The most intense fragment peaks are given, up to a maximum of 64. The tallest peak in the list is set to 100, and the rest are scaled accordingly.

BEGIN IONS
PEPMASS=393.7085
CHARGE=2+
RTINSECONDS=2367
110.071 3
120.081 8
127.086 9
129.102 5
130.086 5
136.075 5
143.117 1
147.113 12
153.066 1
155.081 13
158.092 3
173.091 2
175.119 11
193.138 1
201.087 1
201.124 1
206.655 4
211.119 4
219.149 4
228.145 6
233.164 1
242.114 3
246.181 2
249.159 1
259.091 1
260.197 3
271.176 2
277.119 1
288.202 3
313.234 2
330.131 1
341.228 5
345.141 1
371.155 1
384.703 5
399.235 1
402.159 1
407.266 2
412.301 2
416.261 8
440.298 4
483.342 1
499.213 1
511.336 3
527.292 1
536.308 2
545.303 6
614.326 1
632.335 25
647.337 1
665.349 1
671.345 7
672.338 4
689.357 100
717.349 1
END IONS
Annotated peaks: 175.119 -> y1 +R, 288.202 -> y2 +I, 416.261 -> y3 +Q, 545.303 -> y4 +E, 632.335 -> y5 +S, 689.357 -> y6 +G, 155.081 -> b2 +PG, 242.114 -> b3 +S, 371.155 -> b4 +E, 499.213 -> b5 +Q, 158.092 -> y1-NH3, 271.176 -> y2-NH3, 399.235 -> y3-NH3, 527.292 -> y4-H2O, 614.326 -> y5-H2O, 671.345 -> y6-H2O, 127.086 -> a2, 384.703 -> p-H2O++, 345.141 -> int SEQ, 402.159 -> int GSEQ
Putative peptide: PGSEQIR (prob. 98%)
Mods: none; Cleavages seen: 6 of 6; Termini: one end was not made by the enzyme; Stretches of unproven order: none

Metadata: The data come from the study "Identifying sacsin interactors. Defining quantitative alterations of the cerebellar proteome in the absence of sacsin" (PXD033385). Species listed for the study: Homo sapiens and Mus musculus. The sample: strain: C57BL/6; material: cerebellum; genotype: wild type; extract: whole tissue lysate (8 M urea); method: Orbitrap Exploris 480. The digesting enzyme was trypsin. Note that fragmentation was by HCD.